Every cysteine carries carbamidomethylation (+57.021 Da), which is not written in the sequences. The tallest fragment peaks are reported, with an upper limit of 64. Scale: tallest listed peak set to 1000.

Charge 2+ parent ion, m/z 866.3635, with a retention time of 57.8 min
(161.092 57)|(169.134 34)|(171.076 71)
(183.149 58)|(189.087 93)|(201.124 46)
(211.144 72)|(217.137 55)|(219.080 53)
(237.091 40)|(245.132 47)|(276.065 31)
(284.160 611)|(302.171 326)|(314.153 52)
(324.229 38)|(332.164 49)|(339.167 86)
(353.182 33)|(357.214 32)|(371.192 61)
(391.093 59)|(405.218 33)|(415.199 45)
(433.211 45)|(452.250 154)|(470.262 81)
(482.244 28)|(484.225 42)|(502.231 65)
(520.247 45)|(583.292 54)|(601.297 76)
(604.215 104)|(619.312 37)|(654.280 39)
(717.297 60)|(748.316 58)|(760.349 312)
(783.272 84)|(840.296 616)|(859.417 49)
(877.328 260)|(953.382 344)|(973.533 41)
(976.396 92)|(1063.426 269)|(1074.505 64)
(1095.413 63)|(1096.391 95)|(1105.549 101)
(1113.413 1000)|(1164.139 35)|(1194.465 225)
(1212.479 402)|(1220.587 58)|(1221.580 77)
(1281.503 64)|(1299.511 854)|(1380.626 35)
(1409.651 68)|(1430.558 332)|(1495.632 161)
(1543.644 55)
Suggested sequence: TSLMSVCLGRDCDMS [0.99]
Elemental formula: C66H114N20O26S4
Mass error: +1.6 ppm
Matched intensity: 73%
Backbone bonds with an ion: 11 of 14
Organism: Homo sapiens
Peaks accounted for: a2 (161.092); b2-18 (171.076); b2 (189.087); int. SL (201.124); int. LM-28 (217.137); y2-18 (219.080); y2 (237.091); int. LM (245.132); int. DC (276.065); b3-18 (284.160); b3 (302.171); int. SLM-18 (314.153); int. SLM (332.164); int. DCD (391.093); a4 (405.218); b4-18 (415.199); b4 (433.211); b5-18 (502.231); b5 (520.247); b6-18 (601.297); b6 (619.312); b13^2+ (748.316); y6 (783.272); y7 (840.296); y8 (953.382); y9-17 (1096.391); b10 (1105.549); y9 (1113.413); y10-18 (1194.465); y10 (1212.479); b11 (1220.587); y11-18 (1281.503); y11 (1299.511); y12 (1430.558); b13 (1495.632); y13 (1543.644)
Apparently also in the isolation window: PLLSTFSQVPGSENEK/2 at m/z 866.94, with b2 (211.144); b3 (324.229); y7 (760.349); y8 (859.417); b9 (973.533); y10 (1074.505); y11 (1221.580); y13 (1409.651)

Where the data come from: Organism(s): Homo sapiens. Experimental condition: strain: U2OS; treatment: untreated; time: 0 h; extract: His10-SUMO-2 conjugate purification (denaturing). Acquired with HCD fragmentation.